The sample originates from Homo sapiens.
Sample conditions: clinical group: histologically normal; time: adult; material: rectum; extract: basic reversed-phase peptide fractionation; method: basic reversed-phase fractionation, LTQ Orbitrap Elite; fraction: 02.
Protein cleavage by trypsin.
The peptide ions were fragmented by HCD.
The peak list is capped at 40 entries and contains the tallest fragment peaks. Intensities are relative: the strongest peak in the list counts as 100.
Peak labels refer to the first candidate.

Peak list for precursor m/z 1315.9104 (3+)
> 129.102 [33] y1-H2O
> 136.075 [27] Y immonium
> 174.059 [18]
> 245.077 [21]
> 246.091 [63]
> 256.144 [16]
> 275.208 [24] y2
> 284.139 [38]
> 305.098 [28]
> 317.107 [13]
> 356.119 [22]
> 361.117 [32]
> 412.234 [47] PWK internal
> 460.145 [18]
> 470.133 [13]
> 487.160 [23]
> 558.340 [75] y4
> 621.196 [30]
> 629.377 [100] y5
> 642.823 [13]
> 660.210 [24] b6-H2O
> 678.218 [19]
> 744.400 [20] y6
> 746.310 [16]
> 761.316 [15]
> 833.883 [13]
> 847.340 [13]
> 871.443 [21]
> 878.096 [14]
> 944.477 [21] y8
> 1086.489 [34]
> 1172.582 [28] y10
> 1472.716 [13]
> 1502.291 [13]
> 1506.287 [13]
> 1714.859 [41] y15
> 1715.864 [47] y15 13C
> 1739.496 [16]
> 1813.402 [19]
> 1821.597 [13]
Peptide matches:
1) [+43.0058]-MMNNSGYSDAGLGLGDETDEMPSTEKDLAEDAPWKK [tentative, 60%]
2) anything else [tentative, 40%]
Observed mass: 3944.709 Da